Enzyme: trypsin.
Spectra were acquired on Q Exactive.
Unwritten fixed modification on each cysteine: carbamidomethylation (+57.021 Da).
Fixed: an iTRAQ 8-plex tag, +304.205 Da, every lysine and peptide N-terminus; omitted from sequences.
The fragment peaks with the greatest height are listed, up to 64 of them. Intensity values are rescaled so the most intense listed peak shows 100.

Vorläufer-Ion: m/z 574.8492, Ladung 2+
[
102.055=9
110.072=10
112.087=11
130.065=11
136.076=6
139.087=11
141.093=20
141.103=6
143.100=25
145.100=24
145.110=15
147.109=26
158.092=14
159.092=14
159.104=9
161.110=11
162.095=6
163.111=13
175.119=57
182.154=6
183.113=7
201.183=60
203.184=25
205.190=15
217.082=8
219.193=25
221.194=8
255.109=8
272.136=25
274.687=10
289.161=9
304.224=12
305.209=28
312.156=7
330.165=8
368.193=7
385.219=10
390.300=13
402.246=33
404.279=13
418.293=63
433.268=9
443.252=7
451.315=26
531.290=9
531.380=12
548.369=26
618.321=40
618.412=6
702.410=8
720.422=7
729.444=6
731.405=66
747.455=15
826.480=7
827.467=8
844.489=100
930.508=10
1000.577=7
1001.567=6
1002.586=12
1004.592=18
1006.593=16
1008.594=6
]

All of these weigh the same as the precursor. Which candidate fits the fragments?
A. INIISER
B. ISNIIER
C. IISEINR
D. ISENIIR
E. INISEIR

The answer is C. Matches (b and y ions) = 3 for A, 3 for B, 10 for C, 3 for D and 3 for E.

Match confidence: 0.99
Marked peaks: 102.055 (imm. E) | 112.087 (imm. R-NH3) | 158.092 (y1-NH3) | 175.119 (y1) | 272.136 (y2-NH3) | 289.161 (y2) | 312.156 (internal-ISE-H2O) | 330.165 (internal-ISE) | 385.219 (y3-NH3) | 390.300 (a1) | 402.246 (y3) | 418.293 (b1) | 443.252 (internal-ISEI) | 531.290 (y4) | 531.380 (b2) | 618.321 (y5) | 618.412 (b3) | 729.444 (b4-H2O) | 731.405 (y6) | 747.455 (b4)